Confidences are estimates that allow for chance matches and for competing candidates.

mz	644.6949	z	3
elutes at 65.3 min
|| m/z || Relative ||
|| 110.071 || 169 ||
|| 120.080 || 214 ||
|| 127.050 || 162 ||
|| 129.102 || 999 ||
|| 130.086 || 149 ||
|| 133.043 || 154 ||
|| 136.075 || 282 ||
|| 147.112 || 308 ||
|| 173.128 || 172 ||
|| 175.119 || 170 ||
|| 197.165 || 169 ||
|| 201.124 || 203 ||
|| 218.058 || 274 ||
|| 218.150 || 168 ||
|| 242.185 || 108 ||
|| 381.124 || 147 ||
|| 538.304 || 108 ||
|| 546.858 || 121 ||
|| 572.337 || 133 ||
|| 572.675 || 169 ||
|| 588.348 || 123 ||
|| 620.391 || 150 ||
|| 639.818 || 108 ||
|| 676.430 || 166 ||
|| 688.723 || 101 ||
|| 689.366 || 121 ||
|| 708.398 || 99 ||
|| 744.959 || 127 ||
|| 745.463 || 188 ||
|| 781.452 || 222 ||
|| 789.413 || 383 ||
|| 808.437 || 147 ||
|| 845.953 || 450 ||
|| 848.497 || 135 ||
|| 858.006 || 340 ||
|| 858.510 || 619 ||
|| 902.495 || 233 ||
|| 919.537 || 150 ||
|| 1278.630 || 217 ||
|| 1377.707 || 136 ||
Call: KLLSLVDDEAFIRDVAK
ID confidence: 99%
Alternatives: none found
Molecular formula: C87H146N22O27
Calculated monoisotopic mass: 1931.0728 Da
Mass error: -5.1 ppm
Share of listed intensity explained: 49%
Precursor neutral mass: 1931.063 Da
Residues whose order the peaks leave open: S4-L5, D7-E9, F11-I12, R13-D14
Ions assigned: imm(F) = 120.080 | y1-H2O = 129.102 | y1-NH3 = 130.086 | y1 = 147.112 | y2-NH3 = 201.124 | y2 = 218.150 | b2 = 242.185 | y5 = 588.348 | y11²⁺ = 639.818 | y14²⁺ = 789.413 | b14²⁺ = 808.437 | y15²⁺ = 845.953 | y7 = 848.497 | y16²⁺ = 902.495 | y8 = 919.537 | y11 = 1278.630 | y12 = 1377.707

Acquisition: Species in the dataset: Homo sapiens and Mus musculus. The sample: strain: C57BL/6; material: cerebellum; genotype: Sacs knockout; extract: whole tissue lysate (8 M urea); method: Orbitrap Exploris 480. Protein digestion was performed with trypsin. Fragmentation = HCD.